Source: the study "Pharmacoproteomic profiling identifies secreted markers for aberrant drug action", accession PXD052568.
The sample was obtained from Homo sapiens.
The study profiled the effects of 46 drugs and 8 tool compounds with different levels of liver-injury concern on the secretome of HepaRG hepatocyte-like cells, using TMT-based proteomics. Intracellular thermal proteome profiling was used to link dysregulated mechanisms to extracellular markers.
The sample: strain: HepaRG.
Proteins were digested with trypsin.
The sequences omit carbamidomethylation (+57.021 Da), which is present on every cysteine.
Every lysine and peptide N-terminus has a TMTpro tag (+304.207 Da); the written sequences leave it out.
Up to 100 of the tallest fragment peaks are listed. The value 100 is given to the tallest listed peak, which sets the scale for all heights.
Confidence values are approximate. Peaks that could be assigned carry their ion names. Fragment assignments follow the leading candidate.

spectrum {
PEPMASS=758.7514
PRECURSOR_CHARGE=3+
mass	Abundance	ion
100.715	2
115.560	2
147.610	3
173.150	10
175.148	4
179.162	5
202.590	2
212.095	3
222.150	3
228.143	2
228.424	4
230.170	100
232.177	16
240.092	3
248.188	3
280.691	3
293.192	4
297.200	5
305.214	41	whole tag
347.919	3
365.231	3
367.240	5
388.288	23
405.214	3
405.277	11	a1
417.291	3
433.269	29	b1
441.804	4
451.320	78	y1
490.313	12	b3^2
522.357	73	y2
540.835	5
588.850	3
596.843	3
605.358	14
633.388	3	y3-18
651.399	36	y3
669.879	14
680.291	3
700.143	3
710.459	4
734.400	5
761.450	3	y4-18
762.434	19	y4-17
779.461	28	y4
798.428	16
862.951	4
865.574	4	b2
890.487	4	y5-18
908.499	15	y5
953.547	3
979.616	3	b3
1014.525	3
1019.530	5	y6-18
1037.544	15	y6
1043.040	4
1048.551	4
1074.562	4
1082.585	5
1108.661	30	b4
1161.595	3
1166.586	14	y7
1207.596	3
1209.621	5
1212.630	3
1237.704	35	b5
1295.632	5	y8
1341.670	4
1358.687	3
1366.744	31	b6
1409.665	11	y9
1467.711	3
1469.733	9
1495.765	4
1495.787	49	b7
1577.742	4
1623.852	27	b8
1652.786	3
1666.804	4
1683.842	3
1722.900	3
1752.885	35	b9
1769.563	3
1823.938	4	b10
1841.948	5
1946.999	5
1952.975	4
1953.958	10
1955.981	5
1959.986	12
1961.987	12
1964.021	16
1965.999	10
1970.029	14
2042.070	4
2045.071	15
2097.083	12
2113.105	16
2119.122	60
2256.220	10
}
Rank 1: QKNEEEEQEAK (high, 99%)
Theoretical neutral mass: 2273.2321 Da
Explained intensity: 51%
Observed mass: 2273.232 Da
Residues whose order the peaks leave open: none